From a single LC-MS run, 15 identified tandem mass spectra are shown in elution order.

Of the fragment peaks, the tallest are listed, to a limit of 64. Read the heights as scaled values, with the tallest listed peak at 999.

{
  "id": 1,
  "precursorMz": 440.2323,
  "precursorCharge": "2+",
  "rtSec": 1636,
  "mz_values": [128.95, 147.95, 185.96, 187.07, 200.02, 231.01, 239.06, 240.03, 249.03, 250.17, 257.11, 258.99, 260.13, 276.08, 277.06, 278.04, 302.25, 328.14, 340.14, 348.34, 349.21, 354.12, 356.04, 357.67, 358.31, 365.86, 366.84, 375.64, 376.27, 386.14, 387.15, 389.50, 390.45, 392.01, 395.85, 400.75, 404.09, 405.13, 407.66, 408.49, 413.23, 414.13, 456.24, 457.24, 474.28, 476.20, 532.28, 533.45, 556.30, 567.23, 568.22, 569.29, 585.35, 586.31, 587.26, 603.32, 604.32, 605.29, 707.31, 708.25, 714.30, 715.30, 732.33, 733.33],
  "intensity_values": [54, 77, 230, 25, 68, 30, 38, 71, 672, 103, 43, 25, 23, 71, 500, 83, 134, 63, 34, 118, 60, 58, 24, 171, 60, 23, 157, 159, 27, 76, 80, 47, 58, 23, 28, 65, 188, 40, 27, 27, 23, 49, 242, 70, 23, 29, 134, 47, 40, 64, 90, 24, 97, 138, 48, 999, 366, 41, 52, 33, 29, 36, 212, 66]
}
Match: FEAKQKE (confidence 0.99)
Elemental formula: C39H62N10O13
Mass error: +0.3 ppm
Source protein: Probable heat shock protein ssa2 (ssa2, O59855)
Taxon: Schizosaccharomyces pombe
Residues the ladder does not order: F1-E2
Assigned peaks:
ion	m/z
y1	147.95
y2	276.08
y3	404.09
y4	532.28
y5	603.32
y5²⁺	302.25
b2	277.06
b4	476.20
y3-H2O	386.14
y3-NH3	387.15
y5-H2O	585.35
a2	249.03
y6-H2O²⁺ or b6-H2O²⁺	357.67
y6²⁺ or b6²⁺	366.84
y5-NH3 or b5-H2O	586.31
y6 or b6	732.33
y3 13C	405.13
y4 13C	533.45

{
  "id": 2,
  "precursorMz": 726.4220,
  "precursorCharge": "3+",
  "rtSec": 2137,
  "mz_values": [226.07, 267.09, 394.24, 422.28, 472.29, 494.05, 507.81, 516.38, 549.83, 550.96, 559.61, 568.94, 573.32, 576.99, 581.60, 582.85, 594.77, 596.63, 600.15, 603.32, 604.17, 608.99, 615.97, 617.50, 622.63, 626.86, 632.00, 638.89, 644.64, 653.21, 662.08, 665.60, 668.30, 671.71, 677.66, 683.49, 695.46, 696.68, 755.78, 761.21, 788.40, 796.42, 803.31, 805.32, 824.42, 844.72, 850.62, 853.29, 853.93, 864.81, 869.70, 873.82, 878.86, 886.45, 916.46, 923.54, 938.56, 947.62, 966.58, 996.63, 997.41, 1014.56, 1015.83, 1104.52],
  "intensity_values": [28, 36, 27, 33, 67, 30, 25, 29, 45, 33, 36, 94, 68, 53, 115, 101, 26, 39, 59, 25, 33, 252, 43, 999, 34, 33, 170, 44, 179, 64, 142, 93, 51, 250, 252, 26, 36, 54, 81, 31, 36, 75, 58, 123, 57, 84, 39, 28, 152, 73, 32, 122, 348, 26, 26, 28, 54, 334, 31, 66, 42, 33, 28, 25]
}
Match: GKVHGSLARAGKVKSQTPKVE (confidence 0.90)
Elemental formula: C94H165N31O28
Mass error: +0.1 ppm
Source protein: Small ribosomal subunit protein eS30A (rps3001, P0CT62)
Taxon: Schizosaccharomyces pombe
Residues the ladder does not order: G1-K2, V3-H4, G5-K12, S15-Q16, P18-K19
Assigned peaks:
ion	m/z
y4	472.29
y5	573.32
y7	788.40
y8	916.46
y17²⁺	878.86
y19²⁺	996.63
b4	422.28
b12²⁺	581.60
b14²⁺	695.46
b17²⁺	853.93
b19³⁺	644.64
b20³⁺	677.66
b17-H2O²⁺	844.72

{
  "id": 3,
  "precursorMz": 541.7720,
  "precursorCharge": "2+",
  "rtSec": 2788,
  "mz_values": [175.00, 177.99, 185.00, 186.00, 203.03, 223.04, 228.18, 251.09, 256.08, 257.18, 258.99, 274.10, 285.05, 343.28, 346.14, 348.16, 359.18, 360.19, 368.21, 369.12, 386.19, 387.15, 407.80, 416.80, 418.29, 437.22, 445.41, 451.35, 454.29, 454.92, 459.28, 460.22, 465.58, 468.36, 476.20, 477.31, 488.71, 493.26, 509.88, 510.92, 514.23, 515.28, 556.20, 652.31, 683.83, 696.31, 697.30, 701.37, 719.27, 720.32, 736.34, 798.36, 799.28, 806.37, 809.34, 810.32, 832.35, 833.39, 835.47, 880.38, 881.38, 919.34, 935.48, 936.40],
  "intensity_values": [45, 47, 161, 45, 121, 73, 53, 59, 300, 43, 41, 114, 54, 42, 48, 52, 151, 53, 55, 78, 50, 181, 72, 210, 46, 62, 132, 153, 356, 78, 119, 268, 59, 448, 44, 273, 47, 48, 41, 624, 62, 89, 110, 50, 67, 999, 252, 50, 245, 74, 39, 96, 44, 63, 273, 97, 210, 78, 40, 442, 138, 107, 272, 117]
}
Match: TTAIYGKAEE (confidence 0.99)
Elemental formula: C47H75N11O18
Mass error: +0.3 ppm
Source protein: Nascent polypeptide-associated complex subunit beta (btf3, Q92371)
Taxon: Schizosaccharomyces pombe
Residues the ladder does not order: Y5-G6
Assigned peaks:
ion	m/z
y3	348.16
y4	476.20
y6	696.31
y7	809.34
y8	880.38
b2	203.03
b3	274.10
b4	387.15
b8	806.37
b9	935.48
b9²⁺	468.36
y2-H2O	258.99
y5-H2O	515.28
b2-H2O	185.00
b3-H2O	256.08
b4-H2O	369.12
a2	175.00
a4	359.18
y6 13C	697.30
y7 13C	810.32
y8 13C	881.38
b9 13C	936.40

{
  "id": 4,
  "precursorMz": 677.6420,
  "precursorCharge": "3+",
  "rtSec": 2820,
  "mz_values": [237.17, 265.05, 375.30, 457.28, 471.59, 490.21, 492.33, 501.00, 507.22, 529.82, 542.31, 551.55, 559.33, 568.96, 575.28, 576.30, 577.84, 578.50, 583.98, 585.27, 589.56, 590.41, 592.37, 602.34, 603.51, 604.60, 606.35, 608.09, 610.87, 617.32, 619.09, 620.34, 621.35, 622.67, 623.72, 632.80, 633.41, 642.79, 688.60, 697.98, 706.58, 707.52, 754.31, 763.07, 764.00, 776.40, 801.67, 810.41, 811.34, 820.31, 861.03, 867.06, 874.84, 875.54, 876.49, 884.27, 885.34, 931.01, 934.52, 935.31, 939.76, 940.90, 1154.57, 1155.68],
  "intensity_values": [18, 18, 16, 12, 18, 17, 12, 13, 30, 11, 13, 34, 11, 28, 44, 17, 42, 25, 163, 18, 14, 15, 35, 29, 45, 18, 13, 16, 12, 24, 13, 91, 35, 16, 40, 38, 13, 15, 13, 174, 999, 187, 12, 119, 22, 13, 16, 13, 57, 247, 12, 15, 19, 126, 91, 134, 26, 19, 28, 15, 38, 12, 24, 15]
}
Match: YTQNIPC(cam)PRAGHSHTYE (confidence 0.99)
Elemental formula: C87H127N27O28S
Mass error: -1.1 ppm
Source protein: Uba3-binding protein but2 (but2, P87167)
Taxon: Schizosaccharomyces pombe
Residues the ladder does not order: P6-C7, P8-E17
Assigned peaks:
ion	m/z
y10	1154.57
y10²⁺	577.84
y12²⁺	706.58
y13²⁺	763.07
y14²⁺	820.31
y15²⁺	884.27
y16²⁺	934.52
b4	507.22
b5	620.34
b5-H2O	602.34
y15-H2O³⁺ or y15-NH3³⁺	583.98
b5 13C	621.35
y10 13C	1155.68

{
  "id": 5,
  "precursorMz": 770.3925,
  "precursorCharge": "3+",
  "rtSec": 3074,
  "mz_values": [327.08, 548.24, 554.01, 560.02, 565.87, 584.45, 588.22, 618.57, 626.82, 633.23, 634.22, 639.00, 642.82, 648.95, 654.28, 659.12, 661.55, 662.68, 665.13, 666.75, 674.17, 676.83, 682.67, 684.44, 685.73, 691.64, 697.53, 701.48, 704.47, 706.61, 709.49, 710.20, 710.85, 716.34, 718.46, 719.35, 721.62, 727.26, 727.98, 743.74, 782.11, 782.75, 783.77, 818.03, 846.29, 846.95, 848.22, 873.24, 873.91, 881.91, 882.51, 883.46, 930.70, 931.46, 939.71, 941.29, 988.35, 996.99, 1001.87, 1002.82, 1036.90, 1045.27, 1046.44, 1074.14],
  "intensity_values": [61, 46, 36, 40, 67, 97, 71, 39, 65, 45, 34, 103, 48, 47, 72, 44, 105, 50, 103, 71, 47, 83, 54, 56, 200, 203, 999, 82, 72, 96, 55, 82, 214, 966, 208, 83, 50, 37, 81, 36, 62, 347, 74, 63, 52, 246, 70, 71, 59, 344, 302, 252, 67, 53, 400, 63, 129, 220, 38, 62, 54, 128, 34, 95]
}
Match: YGPNDAKKNQVTAVRRDTFE (confidence 0.99)
Elemental formula: C99H157N31O33
Mass error: -0.1 ppm
Source protein: Putative proline--tRNA ligase C19C7.06 (prs1, O60155)
Taxon: Schizosaccharomyces pombe
Residues the ladder does not order: Q10-D17, T18-E20
Assigned peaks:
ion	m/z
y11²⁺	661.55
y12²⁺	718.46
y13²⁺	782.75
y14²⁺	846.95
y15²⁺	881.91
y16²⁺	939.71
y17²⁺	996.99
y18²⁺	1045.27
y18³⁺	697.53
y19³⁺	716.34
b9	988.35
b17³⁺	639.00

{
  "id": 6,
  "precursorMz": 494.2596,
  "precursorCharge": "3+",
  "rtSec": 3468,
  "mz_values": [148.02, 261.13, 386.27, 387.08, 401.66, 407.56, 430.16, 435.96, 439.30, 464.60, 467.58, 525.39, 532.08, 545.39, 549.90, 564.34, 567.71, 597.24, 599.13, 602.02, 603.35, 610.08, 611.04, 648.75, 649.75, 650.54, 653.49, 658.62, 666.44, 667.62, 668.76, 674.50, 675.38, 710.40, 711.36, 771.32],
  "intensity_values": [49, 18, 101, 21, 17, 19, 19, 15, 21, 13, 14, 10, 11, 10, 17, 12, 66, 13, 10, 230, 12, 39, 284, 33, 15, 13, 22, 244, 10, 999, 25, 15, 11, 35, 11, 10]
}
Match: SKKQVQDTFASIE (confidence 0.90)
Elemental formula: C64H105N17O23
Mass error: +0.0 ppm
Source protein: V-type proton ATPase subunit G (vma10, O74174)
Taxon: Schizosaccharomyces pombe
Residues the ladder does not order: S1-A10
Assigned peaks:
ion	m/z
y1	148.02
b10²⁺	567.71
b11²⁺	611.04
b12²⁺	667.62
b11-H2O²⁺	602.02
b12-H2O²⁺	658.62

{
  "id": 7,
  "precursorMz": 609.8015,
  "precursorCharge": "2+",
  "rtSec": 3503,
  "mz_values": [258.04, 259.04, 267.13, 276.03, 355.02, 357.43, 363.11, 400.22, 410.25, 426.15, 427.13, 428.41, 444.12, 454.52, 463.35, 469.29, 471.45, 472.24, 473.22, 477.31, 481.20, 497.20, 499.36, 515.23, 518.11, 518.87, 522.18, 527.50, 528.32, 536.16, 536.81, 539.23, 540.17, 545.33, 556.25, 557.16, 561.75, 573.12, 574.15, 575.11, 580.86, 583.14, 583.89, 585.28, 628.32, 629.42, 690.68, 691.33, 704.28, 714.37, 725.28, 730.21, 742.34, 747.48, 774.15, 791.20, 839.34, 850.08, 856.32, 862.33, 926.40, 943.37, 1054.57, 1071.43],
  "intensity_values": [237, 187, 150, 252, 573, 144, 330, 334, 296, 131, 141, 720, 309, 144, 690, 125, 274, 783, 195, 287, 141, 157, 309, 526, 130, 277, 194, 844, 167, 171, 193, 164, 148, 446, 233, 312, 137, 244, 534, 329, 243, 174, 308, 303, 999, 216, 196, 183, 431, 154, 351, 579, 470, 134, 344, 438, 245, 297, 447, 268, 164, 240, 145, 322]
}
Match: (ac)-SVKASINNSQE (confidence 0.99)
Elemental formula: C49H83N15O21
Mass error: -0.3 ppm
Source protein: Sulfite reductase [NADPH] subunit beta (sir1, Q1K9C2)
Taxon: Schizosaccharomyces pombe
Residues the ladder does not order: V2-K3
Assigned peaks:
ion	m/z
y2	276.03
y3	363.11
y6	704.28
y7	791.20
y8	862.33
y10²⁺	545.33
b5	515.23
b6	628.32
b7	742.34
b8	856.32
b9	943.37
b9²⁺	472.24
b10	1071.43
b4-H2O	410.25
b5-H2O	497.20
b8-NH3	839.34
b9-NH3	926.40
b10-NH3	1054.57
a4	400.22
a7	714.37
b6 13C	629.42

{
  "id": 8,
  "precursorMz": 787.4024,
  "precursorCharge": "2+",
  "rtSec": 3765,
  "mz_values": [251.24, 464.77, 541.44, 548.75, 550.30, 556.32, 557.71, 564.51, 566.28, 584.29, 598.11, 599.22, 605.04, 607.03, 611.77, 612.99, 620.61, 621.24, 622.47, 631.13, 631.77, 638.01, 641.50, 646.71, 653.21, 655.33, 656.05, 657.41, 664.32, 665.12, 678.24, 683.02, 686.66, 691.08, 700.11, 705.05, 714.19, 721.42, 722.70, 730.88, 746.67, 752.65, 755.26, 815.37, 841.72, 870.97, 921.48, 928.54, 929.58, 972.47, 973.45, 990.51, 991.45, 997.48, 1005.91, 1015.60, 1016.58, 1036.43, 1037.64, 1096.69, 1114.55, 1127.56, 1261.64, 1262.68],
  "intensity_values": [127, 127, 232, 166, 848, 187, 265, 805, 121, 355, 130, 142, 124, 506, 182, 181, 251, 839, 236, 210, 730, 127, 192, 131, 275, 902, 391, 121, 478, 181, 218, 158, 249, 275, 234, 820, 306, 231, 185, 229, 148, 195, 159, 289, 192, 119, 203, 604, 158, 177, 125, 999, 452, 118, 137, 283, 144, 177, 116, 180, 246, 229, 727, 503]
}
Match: (ac)-AAQPKDLSHHLSVE (confidence 0.99)
Elemental formula: C68H108N20O23
Mass error: +0.4 ppm
Source protein: Aromatic amino acid aminotransferase C56E4.03 (SPAC56E4.03, O14192)
Taxon: Schizosaccharomyces pombe
Residues the ladder does not order: A2-Q3, P4-K5, L7-S8, L11-S12
Assigned peaks:
ion	m/z
y5	584.29
y6	721.42
y8	921.48
y9	1036.43
y11	1261.64
y11²⁺	631.77
y13²⁺	730.88
b6	653.21
b9	990.51
b10	1127.56
b10²⁺	564.51
b12²⁺	664.32
b13²⁺	714.19
y5-H2O	566.28
b9-H2O	972.47
b9 13C	991.45
y11 13C	1262.68

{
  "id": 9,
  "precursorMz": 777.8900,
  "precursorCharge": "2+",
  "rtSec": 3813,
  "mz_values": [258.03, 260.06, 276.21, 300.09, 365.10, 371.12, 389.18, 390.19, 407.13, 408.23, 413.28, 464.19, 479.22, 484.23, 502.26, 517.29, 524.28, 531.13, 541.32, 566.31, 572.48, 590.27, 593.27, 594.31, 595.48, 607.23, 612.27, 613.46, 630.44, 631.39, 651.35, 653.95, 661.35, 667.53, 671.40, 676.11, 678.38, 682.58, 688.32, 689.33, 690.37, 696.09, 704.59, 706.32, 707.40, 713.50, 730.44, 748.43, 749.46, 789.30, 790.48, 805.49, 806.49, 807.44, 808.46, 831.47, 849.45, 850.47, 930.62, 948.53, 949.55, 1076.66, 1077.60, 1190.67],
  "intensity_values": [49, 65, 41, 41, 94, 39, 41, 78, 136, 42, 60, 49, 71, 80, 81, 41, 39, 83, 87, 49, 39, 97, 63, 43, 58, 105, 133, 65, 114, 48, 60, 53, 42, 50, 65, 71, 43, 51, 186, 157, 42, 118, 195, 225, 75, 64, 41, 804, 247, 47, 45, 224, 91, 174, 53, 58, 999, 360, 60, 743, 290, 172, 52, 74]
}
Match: FGC(cam)NKVTPRVFTE (confidence 0.99)
Elemental formula: C69H107N19O20S
Mass error: -0.4 ppm
Source protein: 1,3-beta-glucanosyltransferase gas2 (gas2, Q9USU5)
Taxon: Schizosaccharomyces pombe
Residues the ladder does not order: F1-C3, R9-E13
Assigned peaks:
ion	m/z
y5	651.35
y6	748.43
y7	849.45
y8	948.53
y9	1076.66
y10	1190.67
b3	365.10
b4	479.22
b5	607.23
b6	706.32
b7	807.44
y6-H2O	730.44
y7-H2O	831.47
b5-NH3	590.27
b6-H2O	688.32
b7-H2O	789.30
a6	678.38
y12²⁺ or b12²⁺	704.59
b6 13C	707.40
y6 13C	749.46
b7 13C	808.46
y7 13C	850.47
y8 13C	949.55
y9 13C	1077.60

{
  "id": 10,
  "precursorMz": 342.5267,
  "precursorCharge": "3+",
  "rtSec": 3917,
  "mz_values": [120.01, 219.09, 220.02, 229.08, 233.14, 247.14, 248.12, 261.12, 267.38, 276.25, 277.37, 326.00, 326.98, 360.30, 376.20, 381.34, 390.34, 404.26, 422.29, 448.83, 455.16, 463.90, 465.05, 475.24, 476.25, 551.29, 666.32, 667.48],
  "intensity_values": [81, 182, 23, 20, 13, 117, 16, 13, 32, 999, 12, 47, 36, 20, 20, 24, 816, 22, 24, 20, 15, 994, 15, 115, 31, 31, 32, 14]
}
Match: VFLDFKKE (confidence 0.99)
Elemental formula: C50H76N10O13
Mass error: -1.0 ppm
Source protein: Alcohol dehydrogenase (adh1, P00332)
Taxon: Schizosaccharomyces pombe
Residues the ladder does not order: K7-E8
Assigned peaks:
ion	m/z
y3	404.26
y4	551.29
y5	666.32
y6²⁺	390.34
y7²⁺	463.90
b2	247.14
b3	360.30
b4	475.24
b6²⁺	376.20
y6-H2O²⁺	381.34
a2	219.09
y2 or y4²⁺	276.25
immonium F	120.01
b4 13C	476.25
y5 13C	667.48

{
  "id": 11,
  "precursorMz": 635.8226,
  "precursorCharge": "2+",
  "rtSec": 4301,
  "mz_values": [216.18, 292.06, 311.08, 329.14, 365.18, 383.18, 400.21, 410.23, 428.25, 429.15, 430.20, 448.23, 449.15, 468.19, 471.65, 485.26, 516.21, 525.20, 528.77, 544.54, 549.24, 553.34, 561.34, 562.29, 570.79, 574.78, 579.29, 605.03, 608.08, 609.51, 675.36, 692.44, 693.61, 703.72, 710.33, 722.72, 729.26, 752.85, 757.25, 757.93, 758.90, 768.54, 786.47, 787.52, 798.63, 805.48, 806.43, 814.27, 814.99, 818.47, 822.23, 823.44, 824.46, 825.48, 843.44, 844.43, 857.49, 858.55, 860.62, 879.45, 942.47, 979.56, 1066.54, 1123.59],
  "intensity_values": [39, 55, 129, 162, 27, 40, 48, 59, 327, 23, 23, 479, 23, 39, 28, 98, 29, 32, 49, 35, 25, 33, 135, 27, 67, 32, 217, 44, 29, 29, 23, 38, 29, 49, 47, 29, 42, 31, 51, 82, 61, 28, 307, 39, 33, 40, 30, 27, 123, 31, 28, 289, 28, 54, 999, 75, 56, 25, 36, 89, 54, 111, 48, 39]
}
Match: (ac)-ATNVGPQIRSGE (confidence 0.99)
Elemental formula: C52H87N17O20
Mass error: -0.5 ppm
Source protein: Small ribosomal subunit protein uS11A (rps1401, P0CT56)
Taxon: Schizosaccharomyces pombe
Residues the ladder does not order: P6-Q7
Assigned peaks:
ion	m/z
y3	292.06
y4	448.23
y5	561.34
y7	786.47
y8	843.44
y9	942.47
y10²⁺	528.77
y11²⁺	579.29
b3	329.14
b4	428.25
b5	485.26
b7	710.33
b8	823.44
b9	979.56
b10	1066.54
b11	1123.59
y4-H2O	430.20
y8-H2O	825.48
b3-H2O	311.08
b4-H2O	410.23
b5-NH3	468.19
b7-H2O	692.44
b8-H2O	805.48
a4	400.21
b4 13C	429.15
y4 13C	449.15
y5 13C	562.29
y7 13C	787.52
b8 13C	824.46
y8 13C	844.43

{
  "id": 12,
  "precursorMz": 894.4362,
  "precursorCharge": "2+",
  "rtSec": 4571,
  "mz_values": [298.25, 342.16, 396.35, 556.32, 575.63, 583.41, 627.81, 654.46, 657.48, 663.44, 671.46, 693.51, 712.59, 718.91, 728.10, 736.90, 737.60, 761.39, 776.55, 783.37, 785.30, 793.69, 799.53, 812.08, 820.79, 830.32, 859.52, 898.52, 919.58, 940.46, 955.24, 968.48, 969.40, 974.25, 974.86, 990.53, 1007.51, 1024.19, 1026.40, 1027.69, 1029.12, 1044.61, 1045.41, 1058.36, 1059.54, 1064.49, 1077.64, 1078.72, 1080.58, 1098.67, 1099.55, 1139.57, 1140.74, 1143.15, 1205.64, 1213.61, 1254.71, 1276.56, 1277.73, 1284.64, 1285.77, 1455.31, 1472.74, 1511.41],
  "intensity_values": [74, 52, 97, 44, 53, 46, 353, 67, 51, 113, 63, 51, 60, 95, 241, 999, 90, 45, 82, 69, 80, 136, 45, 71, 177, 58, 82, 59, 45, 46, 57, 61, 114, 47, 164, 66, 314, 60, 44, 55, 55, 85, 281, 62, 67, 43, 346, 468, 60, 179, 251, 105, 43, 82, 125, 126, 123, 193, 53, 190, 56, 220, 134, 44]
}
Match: DSIPVAQSTKADAGLDAE (confidence 0.99)
Elemental formula: C74H122N20O31
Mass error: -0.4 ppm
Source protein: CRAL-TRIO domain-containing protein C23B6.04c (SPCC23B6.04c, Q9UU99)
Taxon: Schizosaccharomyces pombe
Residues the ladder does not order: D1-S2, P4-V5, T9-K10, G14-E18
Assigned peaks:
ion	m/z
y8	761.39
y10	990.53
y11	1077.64
y12	1205.64
y13	1276.56
y15	1472.74
y15²⁺	736.90
y16²⁺	793.69
b6	583.41
b10	1027.69
b11	1098.67
b12	1213.61
b13	1284.64
y11-H2O	1059.54
b3-H2O	298.25
b7-H2O	693.51
b11-H2O	1080.58
b15²⁺ or y15-H2O²⁺	728.10
y13 13C	1277.73
b13 13C	1285.77

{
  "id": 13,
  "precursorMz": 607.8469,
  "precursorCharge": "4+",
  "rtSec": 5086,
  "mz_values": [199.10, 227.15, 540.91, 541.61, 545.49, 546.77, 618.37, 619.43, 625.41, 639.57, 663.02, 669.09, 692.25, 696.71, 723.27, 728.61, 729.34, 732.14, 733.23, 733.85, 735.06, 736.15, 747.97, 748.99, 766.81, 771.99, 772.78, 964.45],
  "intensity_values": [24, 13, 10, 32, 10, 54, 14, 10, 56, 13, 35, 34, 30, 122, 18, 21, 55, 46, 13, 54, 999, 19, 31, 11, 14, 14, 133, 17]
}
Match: LLDTLPRTSSVAIISTKDLQKE (confidence 0.90)
Elemental formula: C106H186N28O36
Mass error: +0.0 ppm
Source protein: Protein arg11, mitochondrial (arg11, P31318)
Taxon: Schizosaccharomyces pombe
Residues the ladder does not order: L5-E22
Assigned peaks:
ion	m/z
y18³⁺	663.02
y19³⁺	696.71
y20³⁺	735.06
y21³⁺	772.78
b14-H2O²⁺	732.14
a2	199.10

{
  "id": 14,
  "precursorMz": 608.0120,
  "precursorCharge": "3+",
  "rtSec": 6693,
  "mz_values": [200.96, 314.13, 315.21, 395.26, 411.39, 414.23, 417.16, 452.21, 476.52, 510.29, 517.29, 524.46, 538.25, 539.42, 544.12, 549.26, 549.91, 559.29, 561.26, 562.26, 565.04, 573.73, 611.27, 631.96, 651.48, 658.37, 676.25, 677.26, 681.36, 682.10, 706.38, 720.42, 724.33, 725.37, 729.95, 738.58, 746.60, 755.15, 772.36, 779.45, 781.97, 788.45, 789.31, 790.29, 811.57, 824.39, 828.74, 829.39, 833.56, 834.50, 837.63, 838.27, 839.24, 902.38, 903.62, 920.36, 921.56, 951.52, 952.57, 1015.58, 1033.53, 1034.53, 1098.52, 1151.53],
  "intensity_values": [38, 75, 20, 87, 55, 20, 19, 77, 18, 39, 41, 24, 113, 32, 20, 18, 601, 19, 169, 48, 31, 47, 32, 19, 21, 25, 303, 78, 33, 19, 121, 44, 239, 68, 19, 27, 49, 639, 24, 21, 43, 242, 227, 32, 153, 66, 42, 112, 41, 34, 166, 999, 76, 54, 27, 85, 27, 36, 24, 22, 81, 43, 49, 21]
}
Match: AELPVTIPVIIDGKEVE (confidence 0.99)
Elemental formula: C83H140N18O27
Mass error: +0.4 ppm
Source protein: Probable delta-1-pyrroline-5-carboxylate dehydrogenase (SPBC24C6.04, O74766)
Taxon: Schizosaccharomyces pombe
Residues the ladder does not order: A1-E2, P4-V5, P8-V9, G13-E15
Assigned peaks:
ion	m/z
y5	561.26
y6	676.25
y7	789.31
y7²⁺	395.26
y8	902.38
y10	1098.52
y10²⁺	549.91
y14²⁺	755.15
y15²⁺	811.57
b2	200.96
b3	314.13
b5	510.29
b6	611.27
b7	724.33
b9	920.36
b10	1033.53
b10²⁺	517.29
b15²⁺	788.45
b16²⁺	838.27
y7-NH3	772.36
b10-H2O	1015.58
b7-H2O or y13²⁺	706.38
b16-NH3²⁺ or b16-H2O²⁺	829.39
y5 13C	562.26
y6 13C	677.26
b7 13C	725.37
y7 13C	790.29
b9 13C	921.56
b10 13C	1034.53

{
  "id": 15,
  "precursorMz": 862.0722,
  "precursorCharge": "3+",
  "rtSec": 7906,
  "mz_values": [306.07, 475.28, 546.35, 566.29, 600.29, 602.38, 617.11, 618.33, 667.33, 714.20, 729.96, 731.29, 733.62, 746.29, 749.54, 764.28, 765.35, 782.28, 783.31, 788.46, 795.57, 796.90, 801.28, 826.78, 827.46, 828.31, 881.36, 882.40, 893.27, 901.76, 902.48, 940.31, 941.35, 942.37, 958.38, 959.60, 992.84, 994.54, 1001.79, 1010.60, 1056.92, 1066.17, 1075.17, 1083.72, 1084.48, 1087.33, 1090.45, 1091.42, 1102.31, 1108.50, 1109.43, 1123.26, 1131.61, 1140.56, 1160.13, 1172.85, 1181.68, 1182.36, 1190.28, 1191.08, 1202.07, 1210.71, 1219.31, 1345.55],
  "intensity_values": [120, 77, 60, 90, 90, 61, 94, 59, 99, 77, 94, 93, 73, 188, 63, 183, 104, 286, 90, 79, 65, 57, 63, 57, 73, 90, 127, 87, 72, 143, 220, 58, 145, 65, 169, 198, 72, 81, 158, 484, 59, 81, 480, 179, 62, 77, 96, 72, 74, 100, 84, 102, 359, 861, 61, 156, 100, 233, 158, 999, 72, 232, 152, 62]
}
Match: SANSDAANNLGSSSSLNLVDTFLTGE (confidence 0.99)
Elemental formula: C106H170N30O45
Mass error: +0.4 ppm
Source protein: Lysophospholipase 1 (plb1, P78854)
Taxon: Schizosaccharomyces pombe
Residues the ladder does not order: S1-A7, N9-L10, G11-S12, S13-L16, T24-G25
Assigned peaks:
ion	m/z
y3	306.07
y5	566.29
y6	667.33
y7	782.28
y8	881.36
y9	994.54
y10	1108.50
b7	617.11
b8	731.29
b10	958.38
b12	1102.31
b19²⁺	901.76
b20²⁺	959.60
b22²⁺	1083.72
b25²⁺	1219.31
y7-H2O	764.28
y10-H2O	1090.45
b8-NH3	714.20
b9-NH3	828.31
b10-H2O	940.31
b10-NH3	941.35
b15-H2O	1345.55
b16-H2O²⁺	729.96
b24-H2O²⁺	1181.68
y7-H2O 13C	765.35
y7 13C	783.31
y8 13C	882.40
b10-NH3 13C	942.37
y10-H2O 13C	1091.42
y10 13C	1109.43

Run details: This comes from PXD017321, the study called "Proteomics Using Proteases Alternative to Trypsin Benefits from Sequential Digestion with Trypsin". The sample was obtained from Schizosaccharomyces pombe OY26. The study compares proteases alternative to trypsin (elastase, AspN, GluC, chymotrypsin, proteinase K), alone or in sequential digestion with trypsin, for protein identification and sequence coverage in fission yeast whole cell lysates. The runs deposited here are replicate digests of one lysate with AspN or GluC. Conditions of this sample: strain: oy26; material: whole cell lysate; extract: in-gel digest with GluC. Proteins were digested with Glu-C. Precursors were fragmented using CID; instrument: LTQ Orbitrap Elite. Fragments were measured at unit resolution, so match them within 0.5 m/z.